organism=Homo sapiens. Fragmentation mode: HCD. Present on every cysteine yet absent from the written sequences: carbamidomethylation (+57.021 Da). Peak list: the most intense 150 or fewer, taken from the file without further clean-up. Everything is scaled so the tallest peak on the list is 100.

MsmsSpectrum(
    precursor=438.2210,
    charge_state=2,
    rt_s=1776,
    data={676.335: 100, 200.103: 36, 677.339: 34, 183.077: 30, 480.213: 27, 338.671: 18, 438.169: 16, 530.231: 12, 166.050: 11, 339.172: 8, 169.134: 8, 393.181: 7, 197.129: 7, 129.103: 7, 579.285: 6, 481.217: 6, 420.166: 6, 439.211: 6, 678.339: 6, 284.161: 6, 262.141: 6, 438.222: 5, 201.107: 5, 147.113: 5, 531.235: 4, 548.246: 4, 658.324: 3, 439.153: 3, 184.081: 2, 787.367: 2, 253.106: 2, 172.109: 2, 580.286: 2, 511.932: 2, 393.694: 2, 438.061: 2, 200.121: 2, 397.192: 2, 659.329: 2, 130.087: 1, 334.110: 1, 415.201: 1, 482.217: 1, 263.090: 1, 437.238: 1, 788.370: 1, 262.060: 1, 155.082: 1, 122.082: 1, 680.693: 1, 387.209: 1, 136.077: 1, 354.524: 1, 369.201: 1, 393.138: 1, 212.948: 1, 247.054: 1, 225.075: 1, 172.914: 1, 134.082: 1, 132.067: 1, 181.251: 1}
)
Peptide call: AQPVSMDK - 99%
Calculated mass: 874.4219 Da | Mass error: +6.4 ppm | Explained intensity: 84% | From protein: mRNA-capping enzyme (RNGTT, O60942) | Protein positions: 271-278 | Observed mass: 874.427 Da | Order not shown by the fragments: A1-Q2
Peak labels: 147.113: y1, 262.141: y2, 393.181: y3, 480.213: y4, 579.285: y5, 676.335: y6, 338.671: y6++, 200.103: b2, 129.103: y1-H2O, 130.087: y1-NH3, 658.324: y6-H2O, 787.367: y7-NH3, 393.694: y7-H2O++, 183.077: b2-NH3, 172.109: a2, 438.222: precursor++, 169.134: internal PV-CO, 197.129: internal PV, 284.161: internal PVS, 334.110: internal SMD, 415.201: internal PVSM, 530.231: internal PVSMD, 184.081: b2-NH3 isotope, 201.107: b2 isotope, 339.172: y6++ isotope, 481.217: y4 isotope, 482.217: y4 2nd isotope, 531.235: internal PVSMD isotope, 580.286: y5 isotope, 659.329: y6-H2O isotope, 677.339: y6 isotope, 678.339: y6 2nd isotope, 788.370: y7-NH3 isotope